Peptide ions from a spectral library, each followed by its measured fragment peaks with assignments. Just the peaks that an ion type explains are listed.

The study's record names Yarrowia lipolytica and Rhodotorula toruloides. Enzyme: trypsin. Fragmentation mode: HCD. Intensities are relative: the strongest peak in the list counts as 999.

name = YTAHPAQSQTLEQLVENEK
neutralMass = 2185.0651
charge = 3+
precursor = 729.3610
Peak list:
110.07(330) imm H, 136.08(277) imm Y, 147.11(227) y1
390.20(380) y3, 473.22(317) b4, 519.24(528) y4
534.25(391) b10-18^2+, 543.26(353) b10^2+, 618.31(975) y5
731.39(865) y6, 842.42(466) y7-17, 859.45(711) y7
966.45(280) b9-18, 970.50(296) y8-18, 984.44(372) b9
988.49(999) y8, 1067.49(617) b10-18, 1085.49(383) b10
1101.58(476) y9
Confidence in the match: 0.99

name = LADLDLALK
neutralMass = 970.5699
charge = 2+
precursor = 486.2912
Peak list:
129.10(102) y1-18, 147.11(79) y1, 157.13(445) a2
185.13(251) b2, 260.20(49) y2, 300.15(135) b3
331.23(52) y3, 344.14(35) int. DLD, 444.32(76) y4
457.23(36) int. DLDL, 528.27(92) b5, 559.35(142) y5
623.33(40) b6-18, 672.43(159) y6, 712.39(33) b7
787.45(999) y7, 858.49(733) y8
Confidence in the match: 0.99